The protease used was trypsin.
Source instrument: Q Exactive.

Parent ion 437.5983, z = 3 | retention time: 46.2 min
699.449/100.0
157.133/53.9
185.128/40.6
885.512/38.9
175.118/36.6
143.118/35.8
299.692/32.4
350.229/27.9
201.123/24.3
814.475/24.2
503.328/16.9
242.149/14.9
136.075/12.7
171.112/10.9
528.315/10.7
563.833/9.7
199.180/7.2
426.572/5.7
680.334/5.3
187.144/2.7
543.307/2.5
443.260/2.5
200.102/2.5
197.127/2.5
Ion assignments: 175.118: y1 +R, 503.328: y4 +KVT, 699.449: y6 +PV, 350.229: y6++, 814.475: y7 +D, 885.512: y8 +A, 443.260: y8++, 528.315: y10++ +GI, 563.833: y11++ +A, 185.128: b2 +LA, 157.133: a2, 143.118: internal-GI-CO, 171.112: internal-GI, 197.127: internal-PV, 200.102: internal-AAG, 201.123: internal-VT, 242.149: internal-AGI
Peptide: LAAGIADPVKVTR (confidence 0.99)
Elemental formula: C58H103N17O17 | Precursor mass error: +1.0 ppm | Share of listed intensity explained: 87% | Neutral mass: 1309.773 Da | Specificity: one end was not made by the enzyme